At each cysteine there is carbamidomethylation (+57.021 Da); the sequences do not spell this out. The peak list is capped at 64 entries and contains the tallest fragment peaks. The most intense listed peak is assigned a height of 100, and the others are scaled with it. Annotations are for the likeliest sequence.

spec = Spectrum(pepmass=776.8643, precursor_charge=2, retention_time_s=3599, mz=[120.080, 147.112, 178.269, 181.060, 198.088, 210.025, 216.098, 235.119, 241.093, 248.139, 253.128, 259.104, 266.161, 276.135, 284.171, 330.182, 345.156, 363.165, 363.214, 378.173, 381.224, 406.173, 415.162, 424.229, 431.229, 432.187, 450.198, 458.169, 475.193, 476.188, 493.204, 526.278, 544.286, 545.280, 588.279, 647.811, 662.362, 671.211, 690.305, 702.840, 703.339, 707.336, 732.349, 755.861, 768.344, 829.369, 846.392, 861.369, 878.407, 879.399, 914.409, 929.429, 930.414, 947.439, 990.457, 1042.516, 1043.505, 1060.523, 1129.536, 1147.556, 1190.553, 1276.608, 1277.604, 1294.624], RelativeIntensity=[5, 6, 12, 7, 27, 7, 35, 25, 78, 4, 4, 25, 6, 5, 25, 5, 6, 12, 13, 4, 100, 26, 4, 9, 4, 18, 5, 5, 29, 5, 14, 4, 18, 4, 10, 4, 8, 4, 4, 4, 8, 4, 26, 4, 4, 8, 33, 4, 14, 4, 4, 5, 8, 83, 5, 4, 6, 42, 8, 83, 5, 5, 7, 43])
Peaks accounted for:
y3: 381.224
y8: 947.439
y10: 1147.556
b2-18: 241.093
y11: 1294.624
y9: 1060.523
internal-TN: 216.098
y7: 846.392
b4-18: 475.193
internal-TN-18: 198.088
b3: 406.173
y6: 732.349
internal-PH: 235.119
b2: 259.104
y2: 284.171
y4: 544.286
b8: 878.407
b4: 493.204
y3-18: 363.214
internal-QFS: 363.165
b5-18: 588.279
y7-17: 829.369
y8-17: 930.414
y10-18: 1129.536
y11-17: 1277.604
y9-17: 1043.505
y1: 147.112
y2-18: 266.161
internal-QFS-18: 345.156
internal-QF: 276.135
y11-18: 1276.608
y8-18: 929.429
Imm-F: 120.080
p-17(2+): 768.344
b6-17: 690.305
a3: 378.173
b8-17: 861.369
y9-18: 1042.516
y12-18(2+): 702.840
y4-18: 526.278
y11(2+): 647.811
b6: 707.336
internal-QF-28: 248.139
Proposed peptides:
#1 [Carbamyl]-SQFSLTNGMYPHK	fairly confident
PTMs: carbamylation on the N-terminus
Formula: C68H101N19O21S
Precursor mass error: +0.0 ppm
Backbone bonds with an ion: 11 of 12
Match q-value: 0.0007
From protein: Large ribosomal subunit protein eL6 (Rpl6, P47911)
Location: 281-293
Organism: Mus musculus
Stretches of unproven order: S1-Q2

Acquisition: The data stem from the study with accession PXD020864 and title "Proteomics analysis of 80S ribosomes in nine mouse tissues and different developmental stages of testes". The sample originates from Mus musculus. Sample conditions: material: testis; time: adult; extract: 80S ribosome (monosome) proteins. The proteins underwent trypsin digestion. Spectra from Orbitrap Fusion Lumos, fragmentation method HCD.